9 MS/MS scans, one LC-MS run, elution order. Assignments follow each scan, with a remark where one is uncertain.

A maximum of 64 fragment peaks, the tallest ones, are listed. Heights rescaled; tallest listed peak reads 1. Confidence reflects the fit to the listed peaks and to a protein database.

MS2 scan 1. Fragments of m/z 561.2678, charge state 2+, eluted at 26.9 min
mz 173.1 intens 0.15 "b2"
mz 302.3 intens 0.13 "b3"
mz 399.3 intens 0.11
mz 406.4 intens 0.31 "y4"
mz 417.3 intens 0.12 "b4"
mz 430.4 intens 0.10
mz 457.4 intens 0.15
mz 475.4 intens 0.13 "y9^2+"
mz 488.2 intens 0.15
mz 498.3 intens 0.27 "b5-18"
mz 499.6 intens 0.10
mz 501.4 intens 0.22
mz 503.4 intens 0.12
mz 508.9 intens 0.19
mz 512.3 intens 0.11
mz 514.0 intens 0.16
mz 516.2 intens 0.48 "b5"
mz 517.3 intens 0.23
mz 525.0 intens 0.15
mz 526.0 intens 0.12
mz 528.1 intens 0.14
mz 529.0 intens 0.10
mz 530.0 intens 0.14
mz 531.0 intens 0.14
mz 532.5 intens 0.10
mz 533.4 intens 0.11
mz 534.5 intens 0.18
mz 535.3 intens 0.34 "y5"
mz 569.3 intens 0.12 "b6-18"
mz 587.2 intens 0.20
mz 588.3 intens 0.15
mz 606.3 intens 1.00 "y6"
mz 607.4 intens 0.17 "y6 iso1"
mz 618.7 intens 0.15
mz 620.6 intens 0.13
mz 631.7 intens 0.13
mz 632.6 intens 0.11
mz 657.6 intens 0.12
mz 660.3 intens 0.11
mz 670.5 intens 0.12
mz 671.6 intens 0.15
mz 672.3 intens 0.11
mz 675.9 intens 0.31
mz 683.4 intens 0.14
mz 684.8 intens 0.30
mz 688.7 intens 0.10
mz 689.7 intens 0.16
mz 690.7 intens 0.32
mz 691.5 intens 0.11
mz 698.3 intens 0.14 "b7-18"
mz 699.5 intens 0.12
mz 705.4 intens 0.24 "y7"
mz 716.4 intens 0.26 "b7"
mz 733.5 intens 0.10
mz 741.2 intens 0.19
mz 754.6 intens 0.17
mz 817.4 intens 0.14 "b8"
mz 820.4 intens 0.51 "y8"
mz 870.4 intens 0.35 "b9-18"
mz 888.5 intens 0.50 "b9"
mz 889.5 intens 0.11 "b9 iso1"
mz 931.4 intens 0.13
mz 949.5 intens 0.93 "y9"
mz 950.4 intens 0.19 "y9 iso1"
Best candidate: TAEDVAETAKS, secure, 99%
PTMs: none | Elemental formula: C45H76N12O21

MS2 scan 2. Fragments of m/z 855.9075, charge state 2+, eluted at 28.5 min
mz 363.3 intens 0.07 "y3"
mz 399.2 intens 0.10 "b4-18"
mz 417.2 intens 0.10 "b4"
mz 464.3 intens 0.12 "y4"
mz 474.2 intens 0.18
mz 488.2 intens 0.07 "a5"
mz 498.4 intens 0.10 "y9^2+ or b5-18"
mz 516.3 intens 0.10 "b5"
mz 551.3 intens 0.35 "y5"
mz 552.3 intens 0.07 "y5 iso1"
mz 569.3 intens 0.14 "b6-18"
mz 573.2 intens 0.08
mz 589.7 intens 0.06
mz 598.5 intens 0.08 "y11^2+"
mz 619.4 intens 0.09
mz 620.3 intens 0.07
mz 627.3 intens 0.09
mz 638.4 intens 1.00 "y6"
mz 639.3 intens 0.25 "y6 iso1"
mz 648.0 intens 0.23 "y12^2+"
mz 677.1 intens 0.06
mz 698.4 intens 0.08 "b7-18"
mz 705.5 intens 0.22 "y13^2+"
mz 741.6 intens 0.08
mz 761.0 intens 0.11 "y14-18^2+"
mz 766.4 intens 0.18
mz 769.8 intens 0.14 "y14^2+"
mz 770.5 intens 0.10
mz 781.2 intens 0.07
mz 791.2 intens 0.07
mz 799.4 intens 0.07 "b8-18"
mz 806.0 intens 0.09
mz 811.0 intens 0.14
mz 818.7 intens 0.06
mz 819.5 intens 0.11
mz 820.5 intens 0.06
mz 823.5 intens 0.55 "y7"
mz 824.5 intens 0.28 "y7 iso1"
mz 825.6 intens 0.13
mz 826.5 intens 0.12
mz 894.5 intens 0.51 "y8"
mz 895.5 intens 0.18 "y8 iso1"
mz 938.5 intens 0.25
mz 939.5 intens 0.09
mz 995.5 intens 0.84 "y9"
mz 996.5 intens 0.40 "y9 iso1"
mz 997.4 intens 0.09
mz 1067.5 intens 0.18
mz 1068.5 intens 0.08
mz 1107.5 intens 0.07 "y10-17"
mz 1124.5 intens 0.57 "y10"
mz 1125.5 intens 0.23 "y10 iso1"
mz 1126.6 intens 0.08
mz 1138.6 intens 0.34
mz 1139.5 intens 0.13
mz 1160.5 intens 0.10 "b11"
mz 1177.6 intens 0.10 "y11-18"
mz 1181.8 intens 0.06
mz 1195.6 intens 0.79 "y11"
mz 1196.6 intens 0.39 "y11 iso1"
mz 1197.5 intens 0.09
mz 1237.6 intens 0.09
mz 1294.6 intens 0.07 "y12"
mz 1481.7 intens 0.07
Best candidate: TAEDVAETAK(+57.02)SSTTSR, favoured, 70%

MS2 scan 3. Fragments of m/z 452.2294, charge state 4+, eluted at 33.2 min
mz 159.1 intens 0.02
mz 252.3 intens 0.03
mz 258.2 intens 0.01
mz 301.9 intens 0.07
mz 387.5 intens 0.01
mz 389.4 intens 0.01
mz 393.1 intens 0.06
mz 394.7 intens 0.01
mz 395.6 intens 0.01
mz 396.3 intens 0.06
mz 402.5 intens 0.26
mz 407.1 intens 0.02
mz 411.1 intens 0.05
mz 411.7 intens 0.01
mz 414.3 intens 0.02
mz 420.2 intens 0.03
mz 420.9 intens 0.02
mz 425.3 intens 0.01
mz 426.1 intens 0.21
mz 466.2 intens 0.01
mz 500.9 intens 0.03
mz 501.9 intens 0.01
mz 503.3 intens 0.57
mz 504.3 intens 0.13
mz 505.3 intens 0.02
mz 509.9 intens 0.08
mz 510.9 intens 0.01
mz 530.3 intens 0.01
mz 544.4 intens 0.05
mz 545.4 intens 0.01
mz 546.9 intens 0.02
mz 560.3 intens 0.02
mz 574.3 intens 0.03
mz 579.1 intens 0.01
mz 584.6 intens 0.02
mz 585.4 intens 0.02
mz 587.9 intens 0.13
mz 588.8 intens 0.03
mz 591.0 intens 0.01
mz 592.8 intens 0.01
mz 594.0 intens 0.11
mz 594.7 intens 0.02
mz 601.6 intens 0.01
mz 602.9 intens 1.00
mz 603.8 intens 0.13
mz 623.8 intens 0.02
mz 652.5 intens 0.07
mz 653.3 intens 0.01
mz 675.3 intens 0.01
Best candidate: no confident match

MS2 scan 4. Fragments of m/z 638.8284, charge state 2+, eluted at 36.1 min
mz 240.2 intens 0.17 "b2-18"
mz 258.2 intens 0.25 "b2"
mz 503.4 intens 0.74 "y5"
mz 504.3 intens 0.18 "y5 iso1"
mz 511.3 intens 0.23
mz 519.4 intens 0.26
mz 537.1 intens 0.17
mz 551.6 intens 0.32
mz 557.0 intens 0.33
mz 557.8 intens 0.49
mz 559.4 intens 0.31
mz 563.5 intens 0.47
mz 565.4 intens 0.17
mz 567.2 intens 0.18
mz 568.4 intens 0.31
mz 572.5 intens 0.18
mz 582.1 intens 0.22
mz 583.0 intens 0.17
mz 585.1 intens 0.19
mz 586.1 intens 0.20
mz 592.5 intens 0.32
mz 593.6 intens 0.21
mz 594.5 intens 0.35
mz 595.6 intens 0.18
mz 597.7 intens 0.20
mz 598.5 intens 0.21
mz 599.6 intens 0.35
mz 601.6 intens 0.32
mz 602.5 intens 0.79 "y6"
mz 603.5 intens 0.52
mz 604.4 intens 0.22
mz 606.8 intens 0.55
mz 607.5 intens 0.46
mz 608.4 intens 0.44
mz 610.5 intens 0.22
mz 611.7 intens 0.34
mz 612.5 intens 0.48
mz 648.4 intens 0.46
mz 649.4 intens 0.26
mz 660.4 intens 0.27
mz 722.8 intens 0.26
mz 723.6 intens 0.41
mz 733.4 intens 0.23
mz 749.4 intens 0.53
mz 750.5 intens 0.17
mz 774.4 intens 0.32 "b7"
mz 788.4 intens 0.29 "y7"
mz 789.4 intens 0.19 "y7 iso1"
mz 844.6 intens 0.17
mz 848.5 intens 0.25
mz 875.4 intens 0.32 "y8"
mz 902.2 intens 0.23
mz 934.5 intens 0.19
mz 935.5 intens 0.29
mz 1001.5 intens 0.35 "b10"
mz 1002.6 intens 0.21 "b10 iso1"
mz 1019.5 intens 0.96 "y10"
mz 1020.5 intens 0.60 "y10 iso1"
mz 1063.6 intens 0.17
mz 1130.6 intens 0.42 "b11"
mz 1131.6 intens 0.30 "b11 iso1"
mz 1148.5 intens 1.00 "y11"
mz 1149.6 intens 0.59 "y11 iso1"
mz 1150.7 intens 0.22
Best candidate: KEGSSWVGGIEK, secure, 99%
PTMs: none | Elemental formula: C56H89N15O19

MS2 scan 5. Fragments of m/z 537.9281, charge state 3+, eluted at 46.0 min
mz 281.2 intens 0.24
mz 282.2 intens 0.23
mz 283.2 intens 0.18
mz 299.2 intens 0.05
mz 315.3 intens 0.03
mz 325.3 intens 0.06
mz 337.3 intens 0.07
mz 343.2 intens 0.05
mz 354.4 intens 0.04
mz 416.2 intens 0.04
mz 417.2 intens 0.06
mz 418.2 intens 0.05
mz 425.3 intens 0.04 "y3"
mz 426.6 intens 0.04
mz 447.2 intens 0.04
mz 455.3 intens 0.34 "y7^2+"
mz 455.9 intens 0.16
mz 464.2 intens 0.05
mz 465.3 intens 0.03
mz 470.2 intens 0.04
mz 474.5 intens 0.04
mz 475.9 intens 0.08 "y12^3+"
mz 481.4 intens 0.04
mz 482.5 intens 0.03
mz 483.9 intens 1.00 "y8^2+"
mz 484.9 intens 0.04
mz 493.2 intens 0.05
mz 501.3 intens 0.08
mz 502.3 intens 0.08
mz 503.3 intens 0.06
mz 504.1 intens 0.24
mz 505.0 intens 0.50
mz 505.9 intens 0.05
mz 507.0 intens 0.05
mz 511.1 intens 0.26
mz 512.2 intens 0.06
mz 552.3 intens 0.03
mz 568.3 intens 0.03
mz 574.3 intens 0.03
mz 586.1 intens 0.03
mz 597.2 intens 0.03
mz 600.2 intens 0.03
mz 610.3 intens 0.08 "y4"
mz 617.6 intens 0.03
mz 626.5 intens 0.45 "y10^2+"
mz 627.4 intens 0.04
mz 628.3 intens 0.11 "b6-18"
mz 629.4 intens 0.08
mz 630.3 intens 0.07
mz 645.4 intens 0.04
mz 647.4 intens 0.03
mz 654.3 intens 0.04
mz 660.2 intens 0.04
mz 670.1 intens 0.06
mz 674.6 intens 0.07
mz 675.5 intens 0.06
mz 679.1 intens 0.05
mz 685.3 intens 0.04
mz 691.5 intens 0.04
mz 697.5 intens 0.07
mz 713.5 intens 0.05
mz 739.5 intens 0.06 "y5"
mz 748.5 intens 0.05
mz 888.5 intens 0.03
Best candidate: EGSSWVGGIEK(+57.02)YSR, uncertain, 55%; EGSSWVGGIE(+57.02)KYSR, outside chance, 10%
The fragments leave the site open.

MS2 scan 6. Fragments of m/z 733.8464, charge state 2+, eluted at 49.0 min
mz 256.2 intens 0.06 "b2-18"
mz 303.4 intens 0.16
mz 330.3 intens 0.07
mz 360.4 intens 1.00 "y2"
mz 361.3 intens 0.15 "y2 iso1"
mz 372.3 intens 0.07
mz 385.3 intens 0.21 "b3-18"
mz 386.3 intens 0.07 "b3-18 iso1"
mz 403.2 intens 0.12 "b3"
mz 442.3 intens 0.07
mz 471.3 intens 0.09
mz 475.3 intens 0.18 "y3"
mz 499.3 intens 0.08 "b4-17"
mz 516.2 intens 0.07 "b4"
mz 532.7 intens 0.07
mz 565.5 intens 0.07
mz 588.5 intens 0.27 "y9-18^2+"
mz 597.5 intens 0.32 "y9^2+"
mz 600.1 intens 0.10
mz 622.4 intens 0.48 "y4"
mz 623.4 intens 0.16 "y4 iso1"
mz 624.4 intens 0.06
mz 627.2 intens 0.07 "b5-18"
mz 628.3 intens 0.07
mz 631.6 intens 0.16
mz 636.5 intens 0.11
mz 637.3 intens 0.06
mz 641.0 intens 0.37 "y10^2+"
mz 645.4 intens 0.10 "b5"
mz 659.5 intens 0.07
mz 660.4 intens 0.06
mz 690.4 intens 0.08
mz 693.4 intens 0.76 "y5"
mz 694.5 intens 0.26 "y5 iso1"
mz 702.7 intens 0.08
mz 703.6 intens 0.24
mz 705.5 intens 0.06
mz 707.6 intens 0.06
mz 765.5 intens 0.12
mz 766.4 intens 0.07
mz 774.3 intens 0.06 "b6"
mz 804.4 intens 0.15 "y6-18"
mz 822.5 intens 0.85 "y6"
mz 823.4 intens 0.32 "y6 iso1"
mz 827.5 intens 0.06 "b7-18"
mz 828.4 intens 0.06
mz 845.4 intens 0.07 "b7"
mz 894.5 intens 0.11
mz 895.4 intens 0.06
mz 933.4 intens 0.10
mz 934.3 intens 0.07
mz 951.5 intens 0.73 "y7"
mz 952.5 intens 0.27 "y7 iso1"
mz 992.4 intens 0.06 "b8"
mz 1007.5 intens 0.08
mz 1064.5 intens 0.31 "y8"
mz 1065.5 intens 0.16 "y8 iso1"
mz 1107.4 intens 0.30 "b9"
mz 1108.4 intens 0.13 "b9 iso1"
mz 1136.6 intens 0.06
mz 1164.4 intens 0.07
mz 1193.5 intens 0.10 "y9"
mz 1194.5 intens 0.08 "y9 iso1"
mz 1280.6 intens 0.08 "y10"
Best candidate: WSELEEAFDK(+57.02)R, uncertain, 60%; WSELEEAFD(+57.02)KR, outside chance, 10%
The fragments leave the site open.

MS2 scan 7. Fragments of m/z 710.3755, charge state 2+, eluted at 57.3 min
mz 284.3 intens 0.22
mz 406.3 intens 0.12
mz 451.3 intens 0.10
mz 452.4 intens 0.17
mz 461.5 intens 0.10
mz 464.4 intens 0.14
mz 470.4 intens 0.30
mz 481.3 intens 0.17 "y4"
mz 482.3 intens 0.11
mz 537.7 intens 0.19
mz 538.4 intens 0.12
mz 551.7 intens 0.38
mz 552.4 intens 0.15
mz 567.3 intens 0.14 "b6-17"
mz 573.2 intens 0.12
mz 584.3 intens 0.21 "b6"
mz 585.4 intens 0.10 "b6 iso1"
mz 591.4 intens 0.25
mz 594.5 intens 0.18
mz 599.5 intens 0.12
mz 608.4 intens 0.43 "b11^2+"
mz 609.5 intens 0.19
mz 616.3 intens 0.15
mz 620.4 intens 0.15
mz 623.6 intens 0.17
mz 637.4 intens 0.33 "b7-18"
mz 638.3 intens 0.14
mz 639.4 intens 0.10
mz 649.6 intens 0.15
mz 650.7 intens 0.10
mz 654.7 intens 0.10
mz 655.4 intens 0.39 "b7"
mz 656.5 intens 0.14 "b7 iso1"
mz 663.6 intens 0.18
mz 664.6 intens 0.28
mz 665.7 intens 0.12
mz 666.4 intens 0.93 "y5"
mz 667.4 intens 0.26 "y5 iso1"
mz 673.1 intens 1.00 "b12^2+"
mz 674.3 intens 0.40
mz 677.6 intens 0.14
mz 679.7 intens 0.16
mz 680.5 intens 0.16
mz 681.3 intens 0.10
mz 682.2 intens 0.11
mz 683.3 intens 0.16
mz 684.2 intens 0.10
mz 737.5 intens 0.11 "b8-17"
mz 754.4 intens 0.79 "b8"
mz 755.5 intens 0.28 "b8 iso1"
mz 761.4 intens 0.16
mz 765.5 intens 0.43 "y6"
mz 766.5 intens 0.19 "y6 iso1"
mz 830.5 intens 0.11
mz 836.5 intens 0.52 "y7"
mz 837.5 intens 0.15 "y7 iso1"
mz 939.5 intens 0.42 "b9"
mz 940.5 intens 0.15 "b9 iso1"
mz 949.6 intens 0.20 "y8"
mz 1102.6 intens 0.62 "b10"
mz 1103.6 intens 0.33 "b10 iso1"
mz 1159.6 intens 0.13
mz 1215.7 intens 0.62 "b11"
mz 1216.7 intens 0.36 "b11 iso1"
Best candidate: AAAEQLAVK(+57.02)YLEG, favoured, 75%

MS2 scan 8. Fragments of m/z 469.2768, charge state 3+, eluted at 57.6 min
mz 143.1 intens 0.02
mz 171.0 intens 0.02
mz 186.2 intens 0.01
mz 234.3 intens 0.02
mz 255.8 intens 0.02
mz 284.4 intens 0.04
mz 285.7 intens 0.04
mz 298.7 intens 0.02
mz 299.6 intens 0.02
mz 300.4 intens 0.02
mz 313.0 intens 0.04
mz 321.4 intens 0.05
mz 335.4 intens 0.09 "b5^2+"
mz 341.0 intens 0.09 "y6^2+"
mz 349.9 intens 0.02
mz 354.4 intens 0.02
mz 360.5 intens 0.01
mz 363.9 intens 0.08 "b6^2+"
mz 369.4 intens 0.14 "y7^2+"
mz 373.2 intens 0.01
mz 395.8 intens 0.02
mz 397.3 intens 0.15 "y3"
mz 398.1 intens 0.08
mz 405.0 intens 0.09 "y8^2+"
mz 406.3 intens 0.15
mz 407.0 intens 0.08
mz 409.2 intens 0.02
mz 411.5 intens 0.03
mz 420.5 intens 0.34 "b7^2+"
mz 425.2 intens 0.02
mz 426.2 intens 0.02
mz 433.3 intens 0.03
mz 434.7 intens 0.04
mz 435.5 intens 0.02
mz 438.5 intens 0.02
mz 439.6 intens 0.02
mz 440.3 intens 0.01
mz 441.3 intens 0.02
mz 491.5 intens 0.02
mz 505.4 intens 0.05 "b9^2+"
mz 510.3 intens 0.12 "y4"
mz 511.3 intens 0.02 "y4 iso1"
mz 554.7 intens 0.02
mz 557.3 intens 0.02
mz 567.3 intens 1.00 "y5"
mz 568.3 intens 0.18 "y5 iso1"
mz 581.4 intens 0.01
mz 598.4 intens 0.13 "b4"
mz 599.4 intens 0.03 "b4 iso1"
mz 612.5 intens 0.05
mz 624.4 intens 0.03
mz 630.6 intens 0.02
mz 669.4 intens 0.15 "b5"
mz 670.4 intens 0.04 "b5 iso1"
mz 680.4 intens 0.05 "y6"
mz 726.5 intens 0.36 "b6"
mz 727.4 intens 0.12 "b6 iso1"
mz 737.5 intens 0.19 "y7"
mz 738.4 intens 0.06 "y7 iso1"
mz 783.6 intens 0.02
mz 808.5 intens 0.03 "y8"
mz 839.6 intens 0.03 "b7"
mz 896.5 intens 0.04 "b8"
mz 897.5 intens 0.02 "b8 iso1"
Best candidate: K(+57.02)IWLAGLGIYSK, uncertain, 45%; (+57.02)-KIWLAGLGIYSK, uncertain, 40%
The fragments leave the site open.

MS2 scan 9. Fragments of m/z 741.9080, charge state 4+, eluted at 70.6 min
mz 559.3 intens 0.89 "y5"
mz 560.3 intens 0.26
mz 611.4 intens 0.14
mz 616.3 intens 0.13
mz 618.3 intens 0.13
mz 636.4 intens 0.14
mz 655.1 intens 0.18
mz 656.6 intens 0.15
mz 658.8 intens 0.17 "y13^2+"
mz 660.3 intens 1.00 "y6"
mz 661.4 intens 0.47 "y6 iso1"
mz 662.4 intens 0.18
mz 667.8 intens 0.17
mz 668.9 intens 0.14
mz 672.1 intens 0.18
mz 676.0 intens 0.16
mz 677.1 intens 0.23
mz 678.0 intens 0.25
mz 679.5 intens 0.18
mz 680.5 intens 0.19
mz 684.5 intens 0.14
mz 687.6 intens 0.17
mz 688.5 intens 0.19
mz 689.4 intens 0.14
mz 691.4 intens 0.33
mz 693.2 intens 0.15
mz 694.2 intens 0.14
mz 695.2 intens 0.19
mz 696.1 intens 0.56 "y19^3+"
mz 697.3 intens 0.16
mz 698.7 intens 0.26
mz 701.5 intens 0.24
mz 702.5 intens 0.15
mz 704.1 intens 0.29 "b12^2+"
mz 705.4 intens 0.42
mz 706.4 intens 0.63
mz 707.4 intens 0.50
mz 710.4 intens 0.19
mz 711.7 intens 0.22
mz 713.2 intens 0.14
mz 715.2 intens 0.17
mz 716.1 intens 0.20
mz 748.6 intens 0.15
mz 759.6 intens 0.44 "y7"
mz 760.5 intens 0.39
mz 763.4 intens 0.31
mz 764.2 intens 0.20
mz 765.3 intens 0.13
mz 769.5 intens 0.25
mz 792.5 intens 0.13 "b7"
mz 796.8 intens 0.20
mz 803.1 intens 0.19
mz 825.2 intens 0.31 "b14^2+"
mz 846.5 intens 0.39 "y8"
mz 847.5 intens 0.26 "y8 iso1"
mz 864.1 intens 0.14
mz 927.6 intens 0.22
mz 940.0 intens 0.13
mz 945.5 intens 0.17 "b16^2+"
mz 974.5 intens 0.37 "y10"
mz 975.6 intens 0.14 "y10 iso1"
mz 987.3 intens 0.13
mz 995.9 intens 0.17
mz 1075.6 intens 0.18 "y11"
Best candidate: ALHQQVDSLTK(+57.02)QIEKLTGASVTPISSR, outside chance, 35%; ALH(+57.02)QQVDSLTKQIEKLTGASVTPISSR, outside chance, 10%; ALHQQVDSLTKQIE(+57.02)KLTGASVTPISSR, outside chance, 10%
The fragments leave the site open.

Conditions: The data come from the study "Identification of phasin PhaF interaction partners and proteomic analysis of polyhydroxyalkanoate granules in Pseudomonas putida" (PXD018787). Sample from Pseudomonas putida KT2440. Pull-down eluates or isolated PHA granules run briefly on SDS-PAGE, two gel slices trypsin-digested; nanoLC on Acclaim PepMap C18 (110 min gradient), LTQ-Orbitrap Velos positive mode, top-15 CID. Sample conditions: strain: KT2440; material: soluble cell lysate, Ni-Sepharose eluate; treatment: His6-PhaF bait pull-down; medium: M63 nitrogen-limited minimal medium with 15 mM sodium octanoate; time: 24 hours; extract: Ni-Sepharose affinity elution. Proteolysis: trypsin. Acquired on LTQ Orbitrap Velos with CID. Fragments were measured at unit resolution, so match them within 0.5 m/z.